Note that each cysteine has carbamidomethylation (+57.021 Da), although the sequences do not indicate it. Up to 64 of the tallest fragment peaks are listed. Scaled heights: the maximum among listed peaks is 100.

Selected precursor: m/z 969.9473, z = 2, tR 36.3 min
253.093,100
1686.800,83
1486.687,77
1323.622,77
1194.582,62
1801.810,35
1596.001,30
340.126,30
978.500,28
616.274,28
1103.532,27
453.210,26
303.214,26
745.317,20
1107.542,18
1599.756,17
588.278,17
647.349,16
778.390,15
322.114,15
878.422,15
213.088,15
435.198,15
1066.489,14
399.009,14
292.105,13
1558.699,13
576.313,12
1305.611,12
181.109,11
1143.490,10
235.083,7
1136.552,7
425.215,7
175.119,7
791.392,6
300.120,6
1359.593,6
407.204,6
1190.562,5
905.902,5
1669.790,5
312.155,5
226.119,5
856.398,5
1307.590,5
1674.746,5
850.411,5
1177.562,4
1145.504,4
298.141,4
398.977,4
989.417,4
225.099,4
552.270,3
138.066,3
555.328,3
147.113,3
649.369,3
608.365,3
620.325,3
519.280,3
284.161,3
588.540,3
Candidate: HDSLYESESIMAGTDRK [very high]
Mods: none | Formula: C80H127N23O31S | Theoretical neutral mass: 1937.8789 Da | Precursor mass error: +0.6 ppm | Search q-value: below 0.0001 | Precursor neutral mass: 1937.880 Da | Residues whose order the peaks leave open: S9-I10, G13-D15
What each peak is:
m/z 147.113: y1
m/z 225.099: a2
m/z 235.083: b2-H2O
m/z 253.093: b2
m/z 303.214: y2
m/z 322.114: b3-H2O
m/z 340.126: b3
m/z 425.215: a4
m/z 435.198: b4-H2O
m/z 453.210: b4
m/z 576.313: y5
m/z 588.278: a5
m/z 616.274: b5
m/z 647.349: y6
m/z 745.317: b6
m/z 778.390: y7
m/z 791.392: y14-H2O²⁺
m/z 978.500: y9
m/z 1107.542: y10
m/z 1143.490: b10-H2O
m/z 1177.562: y11-NH3
m/z 1194.582: y11
m/z 1305.611: y12-H2O
m/z 1323.622: y12
m/z 1486.687: y13
m/z 1599.756: y14
m/z 1669.790: y15-NH3
m/z 1686.800: y15
m/z 1801.810: y16

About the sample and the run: organism=Schistosoma mansoni. Sample conditions: material: esophageal fragment; time: adult, 45 days after mouse infection. Proteins were digested with trypsin.